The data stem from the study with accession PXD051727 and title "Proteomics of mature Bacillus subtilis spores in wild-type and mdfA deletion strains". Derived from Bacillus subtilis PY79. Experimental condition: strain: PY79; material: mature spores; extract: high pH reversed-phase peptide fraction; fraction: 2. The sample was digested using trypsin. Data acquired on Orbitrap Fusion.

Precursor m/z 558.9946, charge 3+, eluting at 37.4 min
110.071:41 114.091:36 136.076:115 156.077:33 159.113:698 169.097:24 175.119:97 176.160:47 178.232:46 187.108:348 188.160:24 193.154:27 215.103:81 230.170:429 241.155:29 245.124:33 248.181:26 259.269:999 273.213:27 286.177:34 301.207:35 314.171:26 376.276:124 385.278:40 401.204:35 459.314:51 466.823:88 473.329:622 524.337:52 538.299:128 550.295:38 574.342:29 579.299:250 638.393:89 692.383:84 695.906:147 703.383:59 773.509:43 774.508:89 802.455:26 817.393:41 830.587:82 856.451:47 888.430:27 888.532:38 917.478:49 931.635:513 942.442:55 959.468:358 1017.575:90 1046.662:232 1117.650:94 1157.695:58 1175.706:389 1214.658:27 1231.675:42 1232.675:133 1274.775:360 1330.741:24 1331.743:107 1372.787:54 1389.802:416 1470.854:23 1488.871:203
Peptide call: SVVDVEDTK[TMT6plex]PK[TMT6plex] (firm, 99%)
Mods: a TMT 6/10/11-plex tag on K9 and a TMT 6/10/11-plex tag on K11 | Molecular formula: C68[13C]8H129N15[15N]2O24 | Theoretical neutral mass: 1673.9605 Da | Explained intensity: 56% | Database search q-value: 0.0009 | Protein match: SpoIVD-associated factor A (safA, O32062) | Protein positions: 82-92 | Protein's organism: Bacillus subtilis | Measured neutral mass: 1673.962 Da | Stretches of unproven order: S1-V2
Fragment annotation: 376.276 [y1], 473.329 [y2], 830.587 [y3], 931.635 [y4], 1046.662 [y5], 1175.706 [y6], 1274.775 [y7], 1389.802 [y8], 1488.871 [y9], 187.108 [b2], 286.177 [b3], 401.204 [b4], 1157.695 [y6-H2O], 1372.787 [y8-NH3], 1470.854 [y9-H2O], 169.097 [b2-H2O], 159.113 [a2], 215.103 [int VD], 314.171 [int VVD], 459.314 [int TK[TMT6plex]], 574.342 [int DTK[TMT6plex]], 703.383 [int EDTK[TMT6plex]], 230.170 [whole tag]